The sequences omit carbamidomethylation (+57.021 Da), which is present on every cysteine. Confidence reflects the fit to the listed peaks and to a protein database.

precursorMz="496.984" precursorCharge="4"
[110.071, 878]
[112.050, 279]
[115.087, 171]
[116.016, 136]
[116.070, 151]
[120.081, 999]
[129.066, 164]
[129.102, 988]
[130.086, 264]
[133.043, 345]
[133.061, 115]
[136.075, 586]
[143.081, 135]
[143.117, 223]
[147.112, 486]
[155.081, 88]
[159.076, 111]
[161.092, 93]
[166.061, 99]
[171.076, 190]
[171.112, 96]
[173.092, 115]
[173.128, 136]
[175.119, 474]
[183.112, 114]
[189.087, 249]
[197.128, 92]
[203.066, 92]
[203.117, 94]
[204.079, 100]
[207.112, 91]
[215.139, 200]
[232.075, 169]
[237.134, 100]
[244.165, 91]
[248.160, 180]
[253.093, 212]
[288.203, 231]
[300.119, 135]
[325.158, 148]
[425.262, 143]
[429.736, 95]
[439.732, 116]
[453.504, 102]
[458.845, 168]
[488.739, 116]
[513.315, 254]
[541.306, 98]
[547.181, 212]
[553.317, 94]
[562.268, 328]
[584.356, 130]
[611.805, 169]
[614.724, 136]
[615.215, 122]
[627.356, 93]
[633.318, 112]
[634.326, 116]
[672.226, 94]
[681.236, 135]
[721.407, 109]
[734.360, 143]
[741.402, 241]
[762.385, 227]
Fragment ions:
129.102	y1-H2O
110.071	imm. H
147.112	y1
133.043	imm. C(cam)
562.268	y10 2+
130.086	y1-NH3
189.087	b2
171.076	b2-H2O
248.160	y2
611.805	y11 2+
116.070	y2-NH3 2+
300.119	b3-H2O
541.306	y5
161.092	a2
First choice: STEITCAVCDGHLGHVTK
Confidence: strong
Alternatives: nothing close
Modifications: only the fixed ones
Chemical formula: C81H133N25O29S2
Intensity explained: 35%
Observed mass: 1983.907 Da

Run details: Sample details: organism: Brassica napus; material: rapeseed protein isolate; extract: alkaline extraction, acid precipitation, soluble at pH 7.2, ultrafiltration 3 kDa. The protein sample was treated with trypsin for digestion. Data were collected with HCD fragmentation on Orbitrap Exploris 480.